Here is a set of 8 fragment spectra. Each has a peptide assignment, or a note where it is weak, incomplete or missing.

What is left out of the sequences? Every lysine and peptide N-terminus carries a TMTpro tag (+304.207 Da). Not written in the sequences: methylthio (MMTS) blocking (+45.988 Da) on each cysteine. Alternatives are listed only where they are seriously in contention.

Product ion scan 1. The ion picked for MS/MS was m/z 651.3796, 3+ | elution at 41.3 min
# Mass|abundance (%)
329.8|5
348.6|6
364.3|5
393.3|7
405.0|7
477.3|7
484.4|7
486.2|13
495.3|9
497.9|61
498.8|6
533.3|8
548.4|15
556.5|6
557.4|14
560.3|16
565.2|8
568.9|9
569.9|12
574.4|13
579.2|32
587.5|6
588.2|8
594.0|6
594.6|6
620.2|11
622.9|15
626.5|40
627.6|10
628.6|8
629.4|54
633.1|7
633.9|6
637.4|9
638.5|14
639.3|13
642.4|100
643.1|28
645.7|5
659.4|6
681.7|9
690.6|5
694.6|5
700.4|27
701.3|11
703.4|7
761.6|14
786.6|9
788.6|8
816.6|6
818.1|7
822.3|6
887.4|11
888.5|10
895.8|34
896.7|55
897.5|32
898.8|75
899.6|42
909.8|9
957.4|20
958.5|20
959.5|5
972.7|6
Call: AKADAADQAALAAR selected as M+1 (confident, 99%)
Interpreted peaks: b4++ 497.9, b7++ 626.5, y7+ 700.4, y10+ 957.4, b10++ 761.6, y7+ 13C 701.3, b6++ 568.9, y13++ 788.6, b11++ 818.1, b8++ 690.6

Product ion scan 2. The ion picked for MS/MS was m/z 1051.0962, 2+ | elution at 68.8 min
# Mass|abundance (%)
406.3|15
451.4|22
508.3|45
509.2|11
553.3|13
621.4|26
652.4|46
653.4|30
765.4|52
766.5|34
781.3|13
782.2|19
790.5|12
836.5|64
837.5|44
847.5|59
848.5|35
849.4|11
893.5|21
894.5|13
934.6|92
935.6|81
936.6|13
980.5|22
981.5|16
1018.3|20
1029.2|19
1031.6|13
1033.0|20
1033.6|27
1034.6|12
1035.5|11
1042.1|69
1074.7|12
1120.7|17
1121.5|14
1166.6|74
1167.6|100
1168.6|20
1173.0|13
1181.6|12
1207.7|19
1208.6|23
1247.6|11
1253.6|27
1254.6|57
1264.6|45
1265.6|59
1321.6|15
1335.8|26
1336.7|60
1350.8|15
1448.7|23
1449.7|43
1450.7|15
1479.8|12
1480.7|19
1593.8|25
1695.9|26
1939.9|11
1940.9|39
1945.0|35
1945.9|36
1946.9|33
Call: TFVLAGSADSPELGK selected as M+1 (confident, 99%)
Interpreted peaks: y6+ 934.6, b9+ 1166.6, b5+ 836.5, y5+ 847.5, b4+ 765.4, b3+ 652.4, y10+ 1264.6, y2+ 508.3, b5+ 13C 837.5, y5+ 13C 848.5, b10+ 1253.6, b8-H2O+ 1033.6, y3+ 621.4, y11+ 1335.8, y12+ 1448.7, b7+ 980.5, y1+ 451.4, b6+ 893.5, y9+ 1207.7, y8+ 1120.7, b7+ 13C 981.5, b1+ 406.3, b11+ 1350.8, y7-H2O+ 1031.6, b2+ 553.3, b6+ 13C 894.5, b12+ 1479.8, b8-H2O+ 13C 1034.6, y2+ 13C 509.2, y10-NH3+ 1247.6

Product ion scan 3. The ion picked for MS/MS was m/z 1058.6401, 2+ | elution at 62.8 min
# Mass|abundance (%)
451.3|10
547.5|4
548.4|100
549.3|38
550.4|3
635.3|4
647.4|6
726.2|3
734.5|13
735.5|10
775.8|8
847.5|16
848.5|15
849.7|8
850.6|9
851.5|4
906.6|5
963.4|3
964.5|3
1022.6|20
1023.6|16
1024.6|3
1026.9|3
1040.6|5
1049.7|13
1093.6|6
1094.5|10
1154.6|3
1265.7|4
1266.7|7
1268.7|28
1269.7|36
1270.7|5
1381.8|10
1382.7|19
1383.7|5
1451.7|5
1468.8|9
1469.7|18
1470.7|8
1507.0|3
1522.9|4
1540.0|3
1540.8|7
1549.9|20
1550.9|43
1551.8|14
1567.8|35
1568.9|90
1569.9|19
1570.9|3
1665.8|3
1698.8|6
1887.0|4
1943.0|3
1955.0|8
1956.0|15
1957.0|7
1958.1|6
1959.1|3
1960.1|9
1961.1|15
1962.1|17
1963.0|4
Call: IKGDMDISVPK selected as M+1 (confident, 99%)
Interpreted peaks: y2+ 548.4, b9-NH3+ 1550.9, y2+ 13C 549.3, b9+ 1567.8, b6+ 1268.7, b9-H2O+ 1549.9, b4+ 1022.6, y5+ 847.5, b4+ 13C 1023.6, b9-NH3+ 13C 1551.8, y4+ 734.5, b7+ 1381.8, y1+ 451.3, b2+ 850.6, b8+ 1468.8, y7+ 1093.6, y3+ 647.4, b8-NH3+ 1451.7, y9+ 1265.7, b2+ 13C 851.5, y7++ 547.5, a9+ 1540.0

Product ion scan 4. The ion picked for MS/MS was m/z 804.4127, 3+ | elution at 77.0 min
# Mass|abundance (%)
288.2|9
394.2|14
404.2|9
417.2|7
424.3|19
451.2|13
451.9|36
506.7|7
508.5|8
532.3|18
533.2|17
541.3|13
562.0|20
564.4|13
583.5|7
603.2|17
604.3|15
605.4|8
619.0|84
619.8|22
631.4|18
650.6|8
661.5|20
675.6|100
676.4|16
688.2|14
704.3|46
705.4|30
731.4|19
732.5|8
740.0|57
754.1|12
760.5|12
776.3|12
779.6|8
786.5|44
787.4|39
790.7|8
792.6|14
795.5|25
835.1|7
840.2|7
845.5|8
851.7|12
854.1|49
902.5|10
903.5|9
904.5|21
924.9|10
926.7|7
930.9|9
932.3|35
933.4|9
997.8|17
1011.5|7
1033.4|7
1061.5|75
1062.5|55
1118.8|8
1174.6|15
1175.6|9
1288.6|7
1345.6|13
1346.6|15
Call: VHFVDYGNIEEVTADELR selected as M+1 (confident, 99%)
Interpreted peaks: b9++ 675.6, b8++ 619.0, y9+ 1061.5, b10++ 740.0, y9+ 13C 1062.5, b12++ 854.1, y6+ 704.3, b5++ 451.9, y8+ 932.3, b11-H2O++ 795.5, b13++ 904.5, b7++ 562.0, b10-NH3++ or b10-H2O++ 731.4, y4+ 532.3, y5+ 603.2, b15++ 997.8, y10+ 1174.6, b4++ 394.2, y12+ 1345.6, b2+ 541.3, b5+ 902.5, b1+ 404.2, b14-H2O++ 930.9, y10+ 13C 1175.6, y8+ 13C 933.4, y2+ 288.2, b17++ 1118.8, y3+ 417.2, y11+ 1288.6

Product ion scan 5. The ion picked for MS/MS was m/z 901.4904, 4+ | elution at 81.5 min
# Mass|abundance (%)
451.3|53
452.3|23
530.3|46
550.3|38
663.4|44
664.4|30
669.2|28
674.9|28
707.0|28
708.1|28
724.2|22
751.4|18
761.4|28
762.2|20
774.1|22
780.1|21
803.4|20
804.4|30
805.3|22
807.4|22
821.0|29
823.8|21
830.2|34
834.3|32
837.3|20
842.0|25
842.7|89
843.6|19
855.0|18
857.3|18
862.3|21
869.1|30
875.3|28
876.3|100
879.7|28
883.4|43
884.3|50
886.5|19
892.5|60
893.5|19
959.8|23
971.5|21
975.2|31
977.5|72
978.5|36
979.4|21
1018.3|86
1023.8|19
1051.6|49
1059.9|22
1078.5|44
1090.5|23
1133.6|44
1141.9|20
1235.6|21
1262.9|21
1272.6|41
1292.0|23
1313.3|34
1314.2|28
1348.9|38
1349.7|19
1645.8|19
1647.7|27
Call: KPEDSPSDDDVLIVYELTPTAEQK selected as M+1 (leaning, 65%); alternatively other (doubtful, 35%)
Interpreted peaks: y6+ 977.5, y1+ 451.3, y7+ or b4+ 1078.5, y6+ 13C 978.5, b18++ 1313.3, b2+ 834.3, y4-H2O+ 761.4, b14++ 1059.9, y5-H2O+ 862.3, y20++ or b17++ 1262.9, b15++ 1141.9

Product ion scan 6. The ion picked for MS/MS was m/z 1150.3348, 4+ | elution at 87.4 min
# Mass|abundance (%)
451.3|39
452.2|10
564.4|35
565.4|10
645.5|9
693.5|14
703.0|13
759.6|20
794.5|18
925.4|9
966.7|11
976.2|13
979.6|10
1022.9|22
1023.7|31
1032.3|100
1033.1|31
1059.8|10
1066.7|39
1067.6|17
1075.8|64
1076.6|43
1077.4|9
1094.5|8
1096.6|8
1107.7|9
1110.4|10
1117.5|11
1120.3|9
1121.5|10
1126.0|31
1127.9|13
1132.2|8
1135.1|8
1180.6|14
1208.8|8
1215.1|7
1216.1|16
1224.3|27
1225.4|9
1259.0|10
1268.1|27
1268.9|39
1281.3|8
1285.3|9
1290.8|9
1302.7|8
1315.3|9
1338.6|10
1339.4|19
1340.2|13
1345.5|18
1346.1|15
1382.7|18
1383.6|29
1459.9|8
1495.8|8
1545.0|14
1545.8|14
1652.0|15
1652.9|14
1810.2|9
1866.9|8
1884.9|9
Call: HLYN(deam)EDNVDISEDTLSPITDVNEAVDVSDLNATEIK selected as M+1 (doubtful, 30%); alternatively HLYNEDNVDISEDTLSPITDVNEAVDVSDLNATEIK selected as M+2 (doubtful, 30%); alternatively HLYNEDN(deam)VDISEDTLSPITDVNEAVDVSDLNATEIK selected as M+1 (doubtful, 20%); alternatively HLYNEDNVDISEDTLSPITDVN(deam)EAVDVSDLNATEIK selected as M+1 (doubtful, 5%)
The 1 Da shift has two readings: isotope or deamidation.
Interpreted peaks, assuming the first: b15++ 1032.3, b16++ or y7-NH3+ 1075.8, y1+ 451.3, y2+ 564.4, y20++ 1224.3, y21++ 1268.1, y4+ 794.5, y3+ 693.5, b25++ 1545.0, b14++ 976.2, y1+ 13C 452.2, b21++ 1338.6, y2+ 13C 565.4, y6+ 979.6, b13++ 925.4, b8+ 1290.8, y22-H2O++ 1315.3, b31++ 1866.9, b24++ 1495.8, y20-H2O++ 1215.1

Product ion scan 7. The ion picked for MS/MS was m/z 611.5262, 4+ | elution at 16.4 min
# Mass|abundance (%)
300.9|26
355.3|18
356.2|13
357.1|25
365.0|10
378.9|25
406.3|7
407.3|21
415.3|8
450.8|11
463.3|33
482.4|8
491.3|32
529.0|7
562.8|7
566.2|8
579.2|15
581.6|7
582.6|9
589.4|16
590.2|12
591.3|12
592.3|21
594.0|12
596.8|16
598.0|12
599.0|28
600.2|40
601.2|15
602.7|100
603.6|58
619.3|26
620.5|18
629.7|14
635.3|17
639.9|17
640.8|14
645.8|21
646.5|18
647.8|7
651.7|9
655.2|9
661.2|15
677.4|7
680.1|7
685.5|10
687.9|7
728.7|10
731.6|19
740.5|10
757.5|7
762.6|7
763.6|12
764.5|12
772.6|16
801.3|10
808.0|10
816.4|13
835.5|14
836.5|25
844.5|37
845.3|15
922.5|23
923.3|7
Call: unknown

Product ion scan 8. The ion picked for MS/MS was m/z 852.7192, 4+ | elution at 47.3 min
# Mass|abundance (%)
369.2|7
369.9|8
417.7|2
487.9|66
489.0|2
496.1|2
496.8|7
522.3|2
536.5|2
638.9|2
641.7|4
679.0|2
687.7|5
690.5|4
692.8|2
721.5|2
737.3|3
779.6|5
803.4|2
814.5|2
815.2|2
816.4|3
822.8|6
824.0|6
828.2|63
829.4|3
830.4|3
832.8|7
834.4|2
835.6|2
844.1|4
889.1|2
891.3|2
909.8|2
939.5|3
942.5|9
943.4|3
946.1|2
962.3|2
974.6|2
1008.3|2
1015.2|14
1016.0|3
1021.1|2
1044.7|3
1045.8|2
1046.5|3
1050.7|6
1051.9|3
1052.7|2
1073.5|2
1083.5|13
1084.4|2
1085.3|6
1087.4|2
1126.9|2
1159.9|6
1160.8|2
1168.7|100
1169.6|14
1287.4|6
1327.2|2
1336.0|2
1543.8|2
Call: KPAS(ph)PPLPATQQEKPSQTPEAGR (leaning, 65%); alternatively other (doubtful, 35%)
Interpreted peaks: y19++ 1168.7, b4-H3PO4++ 487.9, parent-H3PO4++++ 828.2, y16++ 1015.2, y9+ 942.5, b1++ 369.2, b1+ 737.3, y9+ 13C 943.4, b2+ 834.4, b5-H3PO4++ 536.5, b2++ 417.7, b4-H3PO4+ 974.6

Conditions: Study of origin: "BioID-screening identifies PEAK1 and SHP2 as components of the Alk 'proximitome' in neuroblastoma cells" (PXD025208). Sampled organism(s): Homo sapiens. Recorded for this sample: strain: neuroblastoma cell line expressing inducible ALK-BirA*; material: cells; extract: streptavidin pull-down of biotinylated proteins. Proteins were proteolysed with trypsin. The instrument was Orbitrap Fusion Lumos, and the fragmentation method was CID. Low-resolution MS/MS; allow 0.5 m/z on fragment masses.